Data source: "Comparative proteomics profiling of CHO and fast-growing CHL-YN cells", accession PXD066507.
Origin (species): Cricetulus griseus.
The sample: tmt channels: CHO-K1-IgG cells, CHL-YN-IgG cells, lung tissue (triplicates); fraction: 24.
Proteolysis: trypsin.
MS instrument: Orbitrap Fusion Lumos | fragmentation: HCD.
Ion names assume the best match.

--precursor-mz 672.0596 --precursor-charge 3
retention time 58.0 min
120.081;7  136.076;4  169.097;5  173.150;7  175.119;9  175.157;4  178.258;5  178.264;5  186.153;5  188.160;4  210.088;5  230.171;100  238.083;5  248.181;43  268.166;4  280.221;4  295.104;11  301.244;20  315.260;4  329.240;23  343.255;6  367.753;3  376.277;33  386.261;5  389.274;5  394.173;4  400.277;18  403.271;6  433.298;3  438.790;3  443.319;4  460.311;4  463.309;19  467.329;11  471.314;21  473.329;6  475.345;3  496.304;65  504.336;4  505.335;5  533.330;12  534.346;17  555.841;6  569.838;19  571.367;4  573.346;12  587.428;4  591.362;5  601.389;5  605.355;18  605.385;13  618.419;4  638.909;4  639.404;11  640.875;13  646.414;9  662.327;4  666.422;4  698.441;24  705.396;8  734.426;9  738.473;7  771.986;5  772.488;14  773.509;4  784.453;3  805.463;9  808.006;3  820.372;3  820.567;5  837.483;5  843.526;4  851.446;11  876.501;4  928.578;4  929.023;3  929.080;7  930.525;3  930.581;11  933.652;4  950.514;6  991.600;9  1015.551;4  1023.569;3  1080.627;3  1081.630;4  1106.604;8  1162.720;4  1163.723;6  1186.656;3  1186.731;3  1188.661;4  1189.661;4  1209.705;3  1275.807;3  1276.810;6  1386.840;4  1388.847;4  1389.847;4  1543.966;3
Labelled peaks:
  376.28 y1 +K[+229.1629]
  463.31 y2 +S
  534.35 y3 +A
  605.39 y4 +A
  734.43 y5 +E
  805.46 y6 +A
  876.50 y7 +A
  1023.57 y8 +F
  587.43 b1 +[+229.1629]-K[+229.1629]
  367.75 b2^2+ +F
  403.27 b3^2+ +A
  438.79 b4^2+ +A
  991.60 b5 +D
  496.30 b5^2+
  569.84 b6^2+ +F
  1209.71 b7 +A
  605.36 b7^2+
  640.88 b8^2+ +A
  705.40 b9^2+ +E
  120.08 imm(F)
  230.17 intact tag
Best match: [+229.1629]-K[+229.1629]FAADFAAEAASK[+229.1629]
Assignment confidence: 99%
Alternative assignments: none
PTMs: a TMT 6/10/11-plex tag on the N-terminus, a TMT 6/10/11-plex tag on K1 and a TMT 6/10/11-plex tag on K13
Formula: C84[13C]12H151N18[15N]3O25
Calculated mass: 2013.1504 Da
Mass error: +3.3 ppm
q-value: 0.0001
Measured neutral mass: 2013.157 Da
Order not fixed by the main ion series: none
Probable co-eluting peptide: [+229.1629]-VAAPAVLNDISK[+229.1629]K[+229.1629] (3+), giving b2 400.28, b3 471.31, b5 639.40, b6 738.47, y3 820.57, y4 933.65, b9 1080.63, y6 1162.72, y7 1275.81